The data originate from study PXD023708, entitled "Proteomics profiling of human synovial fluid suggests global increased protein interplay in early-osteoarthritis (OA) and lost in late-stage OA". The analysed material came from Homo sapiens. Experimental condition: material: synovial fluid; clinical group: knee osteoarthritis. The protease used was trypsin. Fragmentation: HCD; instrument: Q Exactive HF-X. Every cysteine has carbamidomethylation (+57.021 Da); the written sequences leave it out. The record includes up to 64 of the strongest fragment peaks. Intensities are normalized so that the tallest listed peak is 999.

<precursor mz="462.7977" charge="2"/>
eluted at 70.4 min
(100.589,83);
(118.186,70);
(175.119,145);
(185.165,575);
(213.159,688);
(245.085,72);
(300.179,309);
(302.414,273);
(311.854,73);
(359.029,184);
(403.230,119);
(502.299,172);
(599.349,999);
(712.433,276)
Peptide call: IVLQVPAGK
Confidence in the match: 85%
Formula: C43H77N11O11
Calculated mass: 923.5804 Da
Explained intensity: 71%
Organism: Homo sapiens
Observed mass: 923.581 Da
Residues whose order the peaks leave open: I1-V2, Q4-K9
Interpreted peaks:
599.35: y6
213.16: b2
185.17: a2
300.18: y6²⁺
712.43: y7